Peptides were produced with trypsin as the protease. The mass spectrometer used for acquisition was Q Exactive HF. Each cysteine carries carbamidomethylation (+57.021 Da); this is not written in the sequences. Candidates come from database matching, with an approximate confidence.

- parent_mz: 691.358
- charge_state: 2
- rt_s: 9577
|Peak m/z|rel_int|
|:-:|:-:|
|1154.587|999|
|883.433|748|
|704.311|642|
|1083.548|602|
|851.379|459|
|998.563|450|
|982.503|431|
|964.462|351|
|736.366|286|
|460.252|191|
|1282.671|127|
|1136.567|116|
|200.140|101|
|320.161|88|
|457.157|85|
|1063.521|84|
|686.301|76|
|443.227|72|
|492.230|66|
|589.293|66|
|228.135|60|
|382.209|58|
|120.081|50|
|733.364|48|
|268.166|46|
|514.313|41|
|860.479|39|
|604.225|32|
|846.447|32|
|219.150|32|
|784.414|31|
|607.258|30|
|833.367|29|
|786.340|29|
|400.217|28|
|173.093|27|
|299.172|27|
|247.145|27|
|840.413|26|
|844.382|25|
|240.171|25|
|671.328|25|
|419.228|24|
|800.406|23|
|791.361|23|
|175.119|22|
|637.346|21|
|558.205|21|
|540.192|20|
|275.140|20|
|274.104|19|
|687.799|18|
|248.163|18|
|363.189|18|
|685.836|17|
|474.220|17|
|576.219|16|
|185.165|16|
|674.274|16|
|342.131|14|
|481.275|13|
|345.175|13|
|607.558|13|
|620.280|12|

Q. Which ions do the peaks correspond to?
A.
120.08 → immonium F
175.12 → y(1)
200.14 → a(2)
219.15 → internal VF-28
228.14 → b(2)
247.15 → internal VF
299.17 → b(3)
382.21 → b(4)-18
400.22 → b(4)
443.23 → y(4)-17
460.25 → y(4)
481.28 → b(5)-18
589.29 → y(5)
736.37 → y(6)
883.43 → y(7)
982.50 → y(8)
1083.55 → y(9)
1136.57 → y(10)-18
1154.59 → y(10)

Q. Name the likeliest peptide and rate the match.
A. NIATVFFEPSTR
Confidence in the match: near certain
Looks chimeric with: TAFVLFPDEDTK (2+), giving b(2) 173.09, y(2) 248.16, b(3) 320.16, y(3) 363.19, b(4) 419.23, y(4) 492.23, y(5) 607.26, y(6) 704.31, y(7) 851.38, y(8) 964.46